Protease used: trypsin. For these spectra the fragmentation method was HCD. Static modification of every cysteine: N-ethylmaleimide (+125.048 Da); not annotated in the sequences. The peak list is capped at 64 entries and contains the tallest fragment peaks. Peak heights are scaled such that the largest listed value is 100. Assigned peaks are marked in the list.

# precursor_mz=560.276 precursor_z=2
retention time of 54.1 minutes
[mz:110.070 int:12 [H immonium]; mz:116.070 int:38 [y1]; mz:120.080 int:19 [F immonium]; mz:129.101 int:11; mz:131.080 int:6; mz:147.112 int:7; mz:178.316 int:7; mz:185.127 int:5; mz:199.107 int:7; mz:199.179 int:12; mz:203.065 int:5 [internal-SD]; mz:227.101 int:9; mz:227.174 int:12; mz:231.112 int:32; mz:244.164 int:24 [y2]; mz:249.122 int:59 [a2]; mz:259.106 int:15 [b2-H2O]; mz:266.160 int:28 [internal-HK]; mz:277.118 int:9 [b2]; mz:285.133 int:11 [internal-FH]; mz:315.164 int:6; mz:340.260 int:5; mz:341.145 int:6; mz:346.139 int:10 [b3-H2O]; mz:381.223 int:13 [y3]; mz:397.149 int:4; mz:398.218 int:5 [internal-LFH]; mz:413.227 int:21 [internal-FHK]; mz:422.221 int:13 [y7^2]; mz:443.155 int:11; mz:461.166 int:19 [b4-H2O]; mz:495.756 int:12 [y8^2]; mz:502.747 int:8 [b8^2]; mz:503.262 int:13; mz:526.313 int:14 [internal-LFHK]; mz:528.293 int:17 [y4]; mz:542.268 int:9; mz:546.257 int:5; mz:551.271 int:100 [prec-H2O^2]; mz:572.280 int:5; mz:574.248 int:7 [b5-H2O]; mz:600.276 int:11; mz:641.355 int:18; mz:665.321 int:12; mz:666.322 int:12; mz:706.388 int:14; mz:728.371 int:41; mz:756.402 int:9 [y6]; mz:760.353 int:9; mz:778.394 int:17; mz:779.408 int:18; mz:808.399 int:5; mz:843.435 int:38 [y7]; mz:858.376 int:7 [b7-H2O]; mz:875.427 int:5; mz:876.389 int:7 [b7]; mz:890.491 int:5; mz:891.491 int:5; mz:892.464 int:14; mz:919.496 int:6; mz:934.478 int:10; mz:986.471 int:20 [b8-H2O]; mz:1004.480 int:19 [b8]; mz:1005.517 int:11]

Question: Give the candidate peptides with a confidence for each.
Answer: {"EFSDLFHKP": "99%"}